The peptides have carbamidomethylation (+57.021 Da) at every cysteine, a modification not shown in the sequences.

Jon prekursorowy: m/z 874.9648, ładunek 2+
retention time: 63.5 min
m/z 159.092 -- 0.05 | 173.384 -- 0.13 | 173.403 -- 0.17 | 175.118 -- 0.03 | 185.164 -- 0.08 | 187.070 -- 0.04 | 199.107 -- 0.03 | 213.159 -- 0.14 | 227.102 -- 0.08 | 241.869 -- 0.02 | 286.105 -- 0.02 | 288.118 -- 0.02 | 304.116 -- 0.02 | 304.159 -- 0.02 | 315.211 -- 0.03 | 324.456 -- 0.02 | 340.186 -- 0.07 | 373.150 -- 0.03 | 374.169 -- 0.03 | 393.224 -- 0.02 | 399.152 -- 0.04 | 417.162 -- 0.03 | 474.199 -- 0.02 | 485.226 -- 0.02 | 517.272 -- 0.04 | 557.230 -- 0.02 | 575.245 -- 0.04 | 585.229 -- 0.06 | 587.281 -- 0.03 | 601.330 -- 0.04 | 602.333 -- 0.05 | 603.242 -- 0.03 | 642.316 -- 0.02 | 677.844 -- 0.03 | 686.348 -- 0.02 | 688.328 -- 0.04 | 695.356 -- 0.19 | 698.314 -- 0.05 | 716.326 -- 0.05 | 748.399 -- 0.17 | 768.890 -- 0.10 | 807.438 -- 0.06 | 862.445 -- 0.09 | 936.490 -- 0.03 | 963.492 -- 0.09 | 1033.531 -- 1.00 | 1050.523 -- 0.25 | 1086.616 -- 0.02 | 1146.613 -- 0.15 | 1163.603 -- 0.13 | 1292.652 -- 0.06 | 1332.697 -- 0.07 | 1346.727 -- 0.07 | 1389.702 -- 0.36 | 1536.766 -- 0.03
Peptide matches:
  VLFPELSTNPTFVER | 0.99
Error: +0.3 ppm; Explained intensity: 41%; Cleavages seen: 10 of 14; Source protein: non-specific serine/threonine protein kinase (pknB1, A0A0D8FTE6); Species: Ferrimicrobium acidiphilum
Assignments: 1389.702 -> y12, 1050.523 -> y9, 695.356 -> y12²⁺, 748.399 -> y6, 213.159 -> b2, 1163.603 -> y10, 768.890 -> y13²⁺, 862.445 -> y7, 963.492 -> y8, 185.164 -> a2, 340.186 -> int PEL, 1292.652 -> y11, 175.118 -> y1, 1536.766 -> y13, 374.169 -> int FPE, 686.348 -> y12-H2O²⁺, 304.159 -> y2

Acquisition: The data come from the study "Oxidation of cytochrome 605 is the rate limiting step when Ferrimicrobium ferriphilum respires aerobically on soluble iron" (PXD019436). The sample was prepared from Ferrimicrobium acidiphilum DSM 19497. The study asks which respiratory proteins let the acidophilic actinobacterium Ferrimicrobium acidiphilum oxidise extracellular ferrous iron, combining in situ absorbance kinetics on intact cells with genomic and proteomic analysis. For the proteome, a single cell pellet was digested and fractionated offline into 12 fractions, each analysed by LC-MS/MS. Sample details: run type: fraction series; strain: DSM 19497; material: cells; fraction: basic reverse phase fraction 01. Cleaved with trypsin. The instrument in this experiment was Orbitrap Fusion; ions were fragmented by HCD.